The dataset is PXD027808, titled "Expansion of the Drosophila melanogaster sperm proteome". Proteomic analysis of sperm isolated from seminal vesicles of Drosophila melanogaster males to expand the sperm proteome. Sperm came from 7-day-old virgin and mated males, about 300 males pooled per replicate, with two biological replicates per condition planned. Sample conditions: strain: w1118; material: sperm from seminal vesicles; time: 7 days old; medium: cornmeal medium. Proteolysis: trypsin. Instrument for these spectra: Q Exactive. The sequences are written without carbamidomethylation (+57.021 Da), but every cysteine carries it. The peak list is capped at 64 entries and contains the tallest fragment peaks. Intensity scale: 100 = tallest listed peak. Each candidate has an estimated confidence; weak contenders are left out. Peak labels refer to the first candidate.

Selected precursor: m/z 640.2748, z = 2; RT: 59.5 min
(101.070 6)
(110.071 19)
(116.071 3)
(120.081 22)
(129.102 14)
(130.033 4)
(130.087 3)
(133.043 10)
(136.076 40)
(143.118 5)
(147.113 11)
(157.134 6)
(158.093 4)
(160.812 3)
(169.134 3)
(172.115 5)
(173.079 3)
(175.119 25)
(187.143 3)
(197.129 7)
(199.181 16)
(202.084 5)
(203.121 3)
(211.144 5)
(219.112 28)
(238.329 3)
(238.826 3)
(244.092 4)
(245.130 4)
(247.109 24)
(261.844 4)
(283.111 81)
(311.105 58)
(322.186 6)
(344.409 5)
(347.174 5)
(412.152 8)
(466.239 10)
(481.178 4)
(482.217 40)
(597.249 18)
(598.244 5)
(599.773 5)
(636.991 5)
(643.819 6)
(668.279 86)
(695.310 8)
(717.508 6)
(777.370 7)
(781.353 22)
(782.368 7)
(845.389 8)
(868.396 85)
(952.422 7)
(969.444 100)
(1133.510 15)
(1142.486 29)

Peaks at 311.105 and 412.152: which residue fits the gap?
Observed difference: 101.047. Matching residue: threonine (T). Residue mass: 101.048.

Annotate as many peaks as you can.
- y1+ +R, 175.119
- y2+ +F, 322.186
- y3+ +C, 482.217
- y4+ +D, 597.249
- y5+ +A, 668.279
- y7+ +SI, 868.396
- y8+ +T, 969.444
- b2+ +M[Oxidation]Y, 311.105
- b3+ +T, 412.152
- y1-NH3+, 158.093
- y8-NH3+, 952.422
- b2-CH4SO+, 247.109
- b4-H2O+, 481.178
- a2+, 283.111
- immonium F, 120.081
- immonium C(cam), 133.043
- immonium Y, 136.076

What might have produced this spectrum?
M[Oxidation]YTSIADCFR (confident, 99%)

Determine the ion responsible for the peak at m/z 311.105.
m/z 311.105 is assigned as b2+, that is, the first 2 residues (MY), charge 1+.

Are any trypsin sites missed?
Zero.

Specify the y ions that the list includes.
y1, y2, y3, y4, y5, y7 and y8.